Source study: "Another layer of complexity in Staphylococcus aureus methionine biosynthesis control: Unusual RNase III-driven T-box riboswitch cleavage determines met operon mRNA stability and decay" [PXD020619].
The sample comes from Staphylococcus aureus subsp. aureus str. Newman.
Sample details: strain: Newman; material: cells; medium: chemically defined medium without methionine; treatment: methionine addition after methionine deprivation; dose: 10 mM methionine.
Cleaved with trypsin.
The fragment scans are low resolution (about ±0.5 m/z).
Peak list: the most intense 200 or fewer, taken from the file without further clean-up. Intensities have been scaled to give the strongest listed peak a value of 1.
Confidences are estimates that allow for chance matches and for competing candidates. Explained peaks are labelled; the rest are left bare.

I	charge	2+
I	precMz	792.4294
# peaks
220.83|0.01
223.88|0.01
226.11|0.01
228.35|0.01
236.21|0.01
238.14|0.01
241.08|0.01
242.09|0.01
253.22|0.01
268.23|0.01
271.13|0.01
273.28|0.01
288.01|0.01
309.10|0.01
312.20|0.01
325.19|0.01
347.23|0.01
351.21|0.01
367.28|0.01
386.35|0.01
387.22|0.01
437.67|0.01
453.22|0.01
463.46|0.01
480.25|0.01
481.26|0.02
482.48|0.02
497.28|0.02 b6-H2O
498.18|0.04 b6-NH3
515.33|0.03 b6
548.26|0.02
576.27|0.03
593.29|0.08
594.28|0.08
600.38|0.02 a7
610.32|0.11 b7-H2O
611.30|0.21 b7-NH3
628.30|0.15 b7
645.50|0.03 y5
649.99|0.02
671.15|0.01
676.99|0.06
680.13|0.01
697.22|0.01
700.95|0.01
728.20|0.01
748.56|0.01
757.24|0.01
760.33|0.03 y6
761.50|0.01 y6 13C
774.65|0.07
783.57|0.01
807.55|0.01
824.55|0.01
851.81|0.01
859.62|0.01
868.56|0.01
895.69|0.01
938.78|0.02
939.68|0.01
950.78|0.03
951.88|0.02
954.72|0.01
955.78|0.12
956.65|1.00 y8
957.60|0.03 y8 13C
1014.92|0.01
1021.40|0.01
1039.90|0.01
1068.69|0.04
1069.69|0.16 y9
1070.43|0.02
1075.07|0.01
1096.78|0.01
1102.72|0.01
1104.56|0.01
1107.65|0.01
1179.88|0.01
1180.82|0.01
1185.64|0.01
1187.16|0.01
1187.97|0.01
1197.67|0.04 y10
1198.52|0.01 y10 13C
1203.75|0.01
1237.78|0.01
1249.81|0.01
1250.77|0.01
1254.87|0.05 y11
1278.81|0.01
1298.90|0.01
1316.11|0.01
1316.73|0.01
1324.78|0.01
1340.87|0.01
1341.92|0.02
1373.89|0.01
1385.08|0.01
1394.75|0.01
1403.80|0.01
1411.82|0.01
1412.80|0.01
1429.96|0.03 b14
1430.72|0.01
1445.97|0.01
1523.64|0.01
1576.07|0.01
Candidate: AGNSGQIPVDYTLIK(+8.01)
Confidence in the match: 99%
Formula: C64[13C]6H114N16[15N]2O23
Monoisotopic mass: 1582.8446 Da
Error: -0.2 ppm
Cleavages seen: 7 of 14
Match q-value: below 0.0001
Source protein: Rqc2 homolog RqcH (rqcH, A0A0H3K7Q0)
Position in protein: 515-529
Observed mass: 1582.844 Da
Order not shown by the fragments: A1-S4, P8-V9, Y11-I14